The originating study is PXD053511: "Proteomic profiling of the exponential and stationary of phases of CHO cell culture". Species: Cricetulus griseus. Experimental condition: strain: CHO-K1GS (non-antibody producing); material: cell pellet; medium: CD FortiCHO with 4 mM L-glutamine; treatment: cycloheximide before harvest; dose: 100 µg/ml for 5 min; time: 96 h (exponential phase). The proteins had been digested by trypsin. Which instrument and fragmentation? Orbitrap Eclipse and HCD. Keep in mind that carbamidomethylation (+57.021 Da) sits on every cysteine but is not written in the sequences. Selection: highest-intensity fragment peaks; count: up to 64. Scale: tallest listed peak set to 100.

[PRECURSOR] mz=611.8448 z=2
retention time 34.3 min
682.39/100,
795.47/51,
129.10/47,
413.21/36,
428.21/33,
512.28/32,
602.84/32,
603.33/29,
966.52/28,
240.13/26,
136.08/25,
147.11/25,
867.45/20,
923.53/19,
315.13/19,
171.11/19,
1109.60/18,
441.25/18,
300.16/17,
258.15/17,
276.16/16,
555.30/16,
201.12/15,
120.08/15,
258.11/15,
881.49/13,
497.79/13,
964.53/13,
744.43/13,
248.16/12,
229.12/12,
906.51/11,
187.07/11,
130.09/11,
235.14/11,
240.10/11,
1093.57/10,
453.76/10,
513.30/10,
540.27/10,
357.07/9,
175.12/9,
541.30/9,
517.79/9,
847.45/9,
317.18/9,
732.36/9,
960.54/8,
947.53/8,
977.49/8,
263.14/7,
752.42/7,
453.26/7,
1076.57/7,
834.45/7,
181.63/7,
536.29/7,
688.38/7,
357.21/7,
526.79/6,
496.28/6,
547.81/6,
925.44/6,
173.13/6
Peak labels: 682.39: y6 | 795.47: y7 | 129.10: y1-H2O | 413.21: y3 | 428.21: b4 | 512.28: y4 | 602.84: precursor-H2O^2+ | 603.33: precursor-NH3^2+ | 147.11: y1 | 923.53: y8 | 315.13: internal GEQ | 171.11: b2 | 1109.60: y10 | 300.16: b3 | 258.15: y2-H2O | 276.16: y2 | 555.30: y10^2+ | 258.11: internal EQ | 906.51: y8-NH3 | 187.07: internal GE | 130.09: y1-NH3 | 240.10: internal EQ-H2O | 453.76: y8-NH3^2+ | 513.30: a5 | 541.30: b5 | 517.79: y9-H2O^2+ | 947.53: b9 | 453.26: y8-H2O^2+ | 1076.57: b10 | 526.79: y9^2+
Likeliest peptide: LGEQIAVVHEK
Match confidence: 99%
Runners-up: none found
Calculated monoisotopic mass: 1221.6717 Da | Precursor error: +2.7 ppm | Share of listed intensity explained: 63% | Cleavages seen: 9 of 10 | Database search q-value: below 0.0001 | Measured neutral mass: 1221.675 Da | Order not shown by the fragments: A6-V7